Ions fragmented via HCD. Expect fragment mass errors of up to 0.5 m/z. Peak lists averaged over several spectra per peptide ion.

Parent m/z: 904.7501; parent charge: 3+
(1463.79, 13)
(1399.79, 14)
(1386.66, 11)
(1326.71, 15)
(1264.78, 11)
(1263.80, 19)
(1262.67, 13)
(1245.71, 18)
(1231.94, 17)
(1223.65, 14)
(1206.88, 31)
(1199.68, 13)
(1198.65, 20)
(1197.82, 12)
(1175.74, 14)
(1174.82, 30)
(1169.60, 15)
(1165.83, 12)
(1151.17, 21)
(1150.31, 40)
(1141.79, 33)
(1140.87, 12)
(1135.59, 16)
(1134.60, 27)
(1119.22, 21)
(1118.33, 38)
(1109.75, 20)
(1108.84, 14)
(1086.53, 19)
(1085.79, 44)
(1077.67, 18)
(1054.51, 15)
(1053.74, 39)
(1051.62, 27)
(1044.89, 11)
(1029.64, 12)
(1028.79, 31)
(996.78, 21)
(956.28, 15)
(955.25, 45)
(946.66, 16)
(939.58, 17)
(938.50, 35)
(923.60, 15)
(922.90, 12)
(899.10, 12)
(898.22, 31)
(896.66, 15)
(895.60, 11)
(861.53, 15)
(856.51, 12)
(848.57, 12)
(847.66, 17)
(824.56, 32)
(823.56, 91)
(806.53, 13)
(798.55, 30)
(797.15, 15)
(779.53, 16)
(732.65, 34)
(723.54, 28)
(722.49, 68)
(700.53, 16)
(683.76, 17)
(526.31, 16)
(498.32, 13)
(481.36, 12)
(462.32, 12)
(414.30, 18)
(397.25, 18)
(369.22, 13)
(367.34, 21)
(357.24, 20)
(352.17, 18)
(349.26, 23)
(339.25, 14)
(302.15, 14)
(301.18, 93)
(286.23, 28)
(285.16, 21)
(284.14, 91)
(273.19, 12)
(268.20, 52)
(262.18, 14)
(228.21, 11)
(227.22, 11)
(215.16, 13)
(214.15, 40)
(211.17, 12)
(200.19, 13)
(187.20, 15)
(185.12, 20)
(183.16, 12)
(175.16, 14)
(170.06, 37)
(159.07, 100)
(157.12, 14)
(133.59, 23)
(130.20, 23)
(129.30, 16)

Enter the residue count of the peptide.
Peptide length = 22 residues.

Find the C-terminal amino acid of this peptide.
Arginine, i.e. R.

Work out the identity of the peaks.
imm. W 159.07, y1 175.16, y2 262.18, a2 273.19, b2-NH3 284.14, b2 301.18, y3 349.26, b3-NH3 397.25, b3 414.30, y4 462.32, b4-NH3 or y9++ 526.31, y6 722.49, y6 iso1 723.54, y12++ 732.65, y13++ 797.15, y7 823.56, y7 iso1 824.56, y14++ 847.66, y15++ 898.22, y8 938.50, y8 iso1 939.58, y16++ 955.25, y17++ 1028.79, y9 1051.62, y18++ 1085.79, y19++ 1150.31, y10 1198.65, y10 iso1 1199.68, y20++ 1206.88, y21++ 1263.80, y11 1326.71, b11 1386.66, y12 1463.79

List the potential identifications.
1) WNIENFNTTEHQM[Oxidation]LDTPYLSSR [99%]

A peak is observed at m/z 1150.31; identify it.
The ion observed at m/z 1150.31 is y19++. It represents the last 19 residues (ENFNTTEHQMLDTPYLSSR), charge 2+.

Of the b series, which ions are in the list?
b2, b3 and b11.

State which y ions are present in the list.
y1, y2, y3, y4, y6, y7, y8, y9, y10, y11, y12, y13, y14, y15, y16, y17, y18, y19, y20 and y21.